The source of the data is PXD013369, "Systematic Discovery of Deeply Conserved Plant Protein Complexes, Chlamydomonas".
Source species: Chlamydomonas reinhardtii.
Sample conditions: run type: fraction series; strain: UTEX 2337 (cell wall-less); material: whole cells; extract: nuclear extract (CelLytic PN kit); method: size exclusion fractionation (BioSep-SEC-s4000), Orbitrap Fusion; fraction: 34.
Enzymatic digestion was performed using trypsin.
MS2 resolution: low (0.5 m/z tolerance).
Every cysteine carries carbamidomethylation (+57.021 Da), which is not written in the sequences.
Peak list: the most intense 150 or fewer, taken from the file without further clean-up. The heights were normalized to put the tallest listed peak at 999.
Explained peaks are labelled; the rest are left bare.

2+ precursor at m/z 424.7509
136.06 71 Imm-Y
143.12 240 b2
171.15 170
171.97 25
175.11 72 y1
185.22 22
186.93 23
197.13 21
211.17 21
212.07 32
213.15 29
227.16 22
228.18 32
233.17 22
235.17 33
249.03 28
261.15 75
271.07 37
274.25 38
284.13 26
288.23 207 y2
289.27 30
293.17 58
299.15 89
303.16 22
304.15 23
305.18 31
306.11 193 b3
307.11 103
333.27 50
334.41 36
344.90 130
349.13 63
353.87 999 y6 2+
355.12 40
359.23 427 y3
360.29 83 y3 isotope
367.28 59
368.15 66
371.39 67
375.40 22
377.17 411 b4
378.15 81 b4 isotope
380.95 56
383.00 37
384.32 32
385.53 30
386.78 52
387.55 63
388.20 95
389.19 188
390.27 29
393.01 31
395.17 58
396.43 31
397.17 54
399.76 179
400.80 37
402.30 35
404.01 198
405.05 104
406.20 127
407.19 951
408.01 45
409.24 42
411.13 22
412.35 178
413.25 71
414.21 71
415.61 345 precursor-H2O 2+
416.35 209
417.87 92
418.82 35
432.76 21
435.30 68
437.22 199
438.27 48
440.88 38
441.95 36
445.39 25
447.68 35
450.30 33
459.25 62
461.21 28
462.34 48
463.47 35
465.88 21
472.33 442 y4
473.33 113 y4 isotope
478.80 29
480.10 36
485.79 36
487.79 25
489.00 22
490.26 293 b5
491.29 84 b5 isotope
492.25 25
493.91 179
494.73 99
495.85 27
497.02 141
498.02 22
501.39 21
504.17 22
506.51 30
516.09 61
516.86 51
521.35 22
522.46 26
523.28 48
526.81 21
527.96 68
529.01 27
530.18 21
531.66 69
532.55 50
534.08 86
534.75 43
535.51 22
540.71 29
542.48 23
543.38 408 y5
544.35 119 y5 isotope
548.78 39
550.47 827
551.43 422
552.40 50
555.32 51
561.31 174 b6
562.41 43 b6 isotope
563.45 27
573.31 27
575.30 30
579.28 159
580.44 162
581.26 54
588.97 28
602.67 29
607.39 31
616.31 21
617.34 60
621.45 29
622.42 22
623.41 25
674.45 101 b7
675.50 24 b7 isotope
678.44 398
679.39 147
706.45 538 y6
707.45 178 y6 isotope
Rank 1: AAYALALR
Estimated probability: 0.99
Molecular formula: C39H65N11O10 | Cleavages seen: 6 of 7 | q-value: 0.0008 | Protein match: Uncharacterized protein (CHLRE_13g572000v5, A0A2K3CZU0) | Residues: 393-400 | Observed mass: 847.487 Da